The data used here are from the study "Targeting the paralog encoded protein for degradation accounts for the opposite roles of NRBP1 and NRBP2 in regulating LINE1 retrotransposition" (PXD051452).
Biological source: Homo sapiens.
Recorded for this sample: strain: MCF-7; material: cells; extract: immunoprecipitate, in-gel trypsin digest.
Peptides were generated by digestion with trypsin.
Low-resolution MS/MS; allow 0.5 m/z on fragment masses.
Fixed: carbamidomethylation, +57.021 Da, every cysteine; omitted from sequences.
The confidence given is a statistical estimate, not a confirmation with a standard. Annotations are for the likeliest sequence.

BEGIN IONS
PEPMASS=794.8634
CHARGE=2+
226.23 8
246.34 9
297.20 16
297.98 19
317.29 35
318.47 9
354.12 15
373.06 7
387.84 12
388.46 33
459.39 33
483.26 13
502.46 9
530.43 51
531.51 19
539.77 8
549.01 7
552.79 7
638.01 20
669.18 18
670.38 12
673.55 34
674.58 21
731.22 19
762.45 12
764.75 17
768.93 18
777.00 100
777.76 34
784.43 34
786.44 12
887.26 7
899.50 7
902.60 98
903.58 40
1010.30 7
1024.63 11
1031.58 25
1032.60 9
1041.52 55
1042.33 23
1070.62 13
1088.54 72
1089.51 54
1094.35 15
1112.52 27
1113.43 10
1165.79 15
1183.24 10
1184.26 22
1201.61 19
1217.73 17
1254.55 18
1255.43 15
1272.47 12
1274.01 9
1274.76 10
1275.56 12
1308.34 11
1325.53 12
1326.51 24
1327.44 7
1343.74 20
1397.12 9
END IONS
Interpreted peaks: y2 = 246.34; b3-18 = 297.20; y3 = 317.29; y4 = 388.46; y5 = 459.39; b5-18 = 483.26; y6 = 530.43; y6 M+1 = 531.51; y13^2 = 638.01; y7 = 673.55; b9-17 = 899.50; y9 = 902.60; y9 M+1 = 903.58; y10 = 1031.58; y10 M+1 = 1032.60; b10-18 = 1041.52; b10-18 M+1 = 1042.33; y11-18 = 1070.62; y11 = 1088.54; y11 M+1 = 1089.51; b11-18 = 1112.52; b11-18 M+1 = 1113.43; b12 = 1201.61; y12 = 1217.73; b13-18 = 1254.55; b13-18 M+1 = 1255.43; y13 = 1274.76; b14 = 1343.74
Suggested sequence: EGQGEGETQE(me)AAAAAR
Certainty: fairly high
Calculated mass: 1587.7125 Da; Mass error: -0.2 ppm; Share of listed intensity explained: 58%; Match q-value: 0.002; From protein: Epiplakin (EPPK1, P58107); Protein's organism: Homo sapiens; Neutral mass: 1587.712 Da; Residues whose order the peaks leave open: E1-Q3, T8-Q9, A15-R16